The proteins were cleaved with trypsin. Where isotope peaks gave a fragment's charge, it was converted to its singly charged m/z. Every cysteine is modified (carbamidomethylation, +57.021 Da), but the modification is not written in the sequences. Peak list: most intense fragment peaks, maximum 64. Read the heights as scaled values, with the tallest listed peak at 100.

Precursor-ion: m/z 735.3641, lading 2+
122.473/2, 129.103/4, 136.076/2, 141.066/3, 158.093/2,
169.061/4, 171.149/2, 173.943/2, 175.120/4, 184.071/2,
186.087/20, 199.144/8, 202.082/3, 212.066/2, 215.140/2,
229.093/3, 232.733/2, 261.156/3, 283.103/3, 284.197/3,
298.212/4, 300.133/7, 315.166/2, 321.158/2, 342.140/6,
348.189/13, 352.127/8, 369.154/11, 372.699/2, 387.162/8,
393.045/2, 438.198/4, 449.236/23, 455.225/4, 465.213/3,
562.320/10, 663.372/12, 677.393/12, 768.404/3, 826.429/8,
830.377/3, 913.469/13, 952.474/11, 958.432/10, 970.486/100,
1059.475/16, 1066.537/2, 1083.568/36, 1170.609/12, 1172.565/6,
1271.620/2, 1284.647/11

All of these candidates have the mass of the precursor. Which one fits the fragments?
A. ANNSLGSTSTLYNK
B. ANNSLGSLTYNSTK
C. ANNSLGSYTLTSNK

The answer is C. Ion types: b and y; matched: 10 for A, 10 for B and 14 for C.

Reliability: very high, 99%
Peak identities: y1-H2O = 129.10, immonium Y = 136.08, a2 = 158.09, b2-NH3 = 169.06, int. NS-H2O = 184.07, b2 = 186.09, int. NS = 202.08, int. TL = 215.14, int. NN = 229.09, y2 = 261.16, b3-NH3 = 283.10, b3 = 300.13, int. NSL = 315.17, y3 = 348.19, b4-H2O = 369.15, b4 = 387.16, y4 = 449.24, y5 = 562.32, y6 = 663.37, y7 = 826.43, y8 = 913.47, y9-H2O = 952.47, y9 = 970.49, y10-NH3 = 1066.54, y10 = 1083.57, y11 = 1170.61, y12 = 1284.65